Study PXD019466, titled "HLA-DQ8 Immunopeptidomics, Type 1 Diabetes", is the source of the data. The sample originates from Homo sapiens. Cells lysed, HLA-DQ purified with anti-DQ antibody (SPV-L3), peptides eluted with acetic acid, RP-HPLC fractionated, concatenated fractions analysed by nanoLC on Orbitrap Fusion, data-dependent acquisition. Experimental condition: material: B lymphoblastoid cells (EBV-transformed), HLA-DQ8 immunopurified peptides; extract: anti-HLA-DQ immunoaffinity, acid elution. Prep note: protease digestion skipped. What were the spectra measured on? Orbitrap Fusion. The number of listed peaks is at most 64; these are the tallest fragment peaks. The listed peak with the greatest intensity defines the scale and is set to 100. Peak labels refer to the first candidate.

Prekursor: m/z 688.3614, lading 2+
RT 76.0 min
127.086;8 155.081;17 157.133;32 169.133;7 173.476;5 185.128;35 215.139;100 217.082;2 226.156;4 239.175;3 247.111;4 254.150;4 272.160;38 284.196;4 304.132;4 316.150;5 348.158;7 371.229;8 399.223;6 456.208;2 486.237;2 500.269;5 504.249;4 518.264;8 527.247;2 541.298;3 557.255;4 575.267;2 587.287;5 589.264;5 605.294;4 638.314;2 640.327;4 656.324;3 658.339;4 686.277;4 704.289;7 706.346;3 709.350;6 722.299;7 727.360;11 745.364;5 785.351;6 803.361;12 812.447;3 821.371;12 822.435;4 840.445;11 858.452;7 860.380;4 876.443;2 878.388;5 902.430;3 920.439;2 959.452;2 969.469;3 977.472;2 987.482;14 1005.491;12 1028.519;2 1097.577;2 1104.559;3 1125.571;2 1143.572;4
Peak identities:
215.139,y2+
272.160,y3+
185.128,b2+
157.133,a2+
155.081,int GP
987.482,b10-H2O+
1005.491,b10+
840.445,b9-H2O+
727.360,b8-H2O+
127.086,int GP-CO
518.264,y5+
371.229,y4+
348.158,int SLM[+15.9949]
858.452,b9+
399.223,b4+
500.269,b5+
316.150,int VDT
304.132,int M[+15.9949]VG
1143.572,b12-H2O+
254.150,y3-H2O+
284.196,b3+
640.327,b7-H2O+
658.339,b7+
247.111,int M[+15.9949]V
812.447,y9-CH4SO+
1104.559,b11+
1028.519,y11-CH4SO+
217.082,int DT
876.443,y9+
1097.577,b12-CH4SO+
Suggested sequence: AIVDTGTSLM[+15.9949]VGPV
Posterior probability: 0.99
Modifications: oxidation on M10
Calculated mass: 1374.7065 Da
Share of listed intensity explained: 71%
Cleavages seen: 9 of 13
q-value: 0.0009
Organism: Homo sapiens
Measured neutral mass: 1374.708 Da
Residues the ladder does not order: A1-I2, G6-T7, S8-L9, P13-V14